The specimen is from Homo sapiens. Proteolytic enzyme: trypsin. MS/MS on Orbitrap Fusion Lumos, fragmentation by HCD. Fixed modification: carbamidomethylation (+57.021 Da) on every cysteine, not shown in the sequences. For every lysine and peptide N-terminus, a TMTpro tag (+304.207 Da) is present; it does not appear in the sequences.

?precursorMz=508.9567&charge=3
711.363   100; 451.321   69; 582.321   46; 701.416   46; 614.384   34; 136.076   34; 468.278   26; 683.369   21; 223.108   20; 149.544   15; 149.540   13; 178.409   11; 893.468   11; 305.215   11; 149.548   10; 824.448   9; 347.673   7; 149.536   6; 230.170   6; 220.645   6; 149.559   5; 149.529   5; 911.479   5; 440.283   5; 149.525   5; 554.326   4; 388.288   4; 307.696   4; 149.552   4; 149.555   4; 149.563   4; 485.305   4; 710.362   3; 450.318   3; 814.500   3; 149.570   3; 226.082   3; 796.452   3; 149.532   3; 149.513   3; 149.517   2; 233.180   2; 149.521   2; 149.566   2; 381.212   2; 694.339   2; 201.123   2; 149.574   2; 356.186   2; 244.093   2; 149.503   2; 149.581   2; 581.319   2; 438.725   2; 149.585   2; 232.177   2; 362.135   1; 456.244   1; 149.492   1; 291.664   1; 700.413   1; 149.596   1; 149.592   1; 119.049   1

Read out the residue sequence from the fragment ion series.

A neutral mass of 1523.848 Da follows from the precursor at m/z 508.9567 with charge 3+.

From the C-terminus, the y series, with water plus one proton (19.018) as its origin:
y1 451.321: +432.303 = K(+304.21)
y2 614.384: +163.063 = Y
y3 701.416: +87.032 = S
y4 814.500: +113.084 = L/I
From: last y ion; to: whole peptide (MH+); difference: 710.36 = unidentified residues

b ions: N-terminus first, starting mass one proton (1.007):
b1 468.278: +467.271 = Y with the terminal +304.21
b2 582.321: +114.043 = N
b3 711.363: +129.042 = E
b4 824.448: +113.085 = L/I
b5 911.479: +87.031 = S
From: last b ion; to: whole peptide (MH+ - H2O); difference: 595.37 = a mass that would fit K(+304.21) + Y

The spectrum is assigned to YNELSYK, calculated mass 1523.848 Da. The steps do not tell L from I, so the letters chosen there are not shown by the ladders.

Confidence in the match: high
What each peak is:
136.076 → imm(Y)
201.123 → int(LS)
226.082 → int(NE-H2O)
244.093 → int(NE)
305.215 → cleaved tag
307.696 → y(2)++
440.283 → a(1)
451.321 → y(1)
468.278 → b(1)
554.326 → a(2)
582.321 → b(2)
614.384 → y(2)
683.369 → a(3)
694.339 → b(3)-NH3
701.416 → y(3)
711.363 → b(3)
796.452 → a(4)
814.500 → y(4)
824.448 → b(4)
893.468 → b(5)-H2O
911.479 → b(5)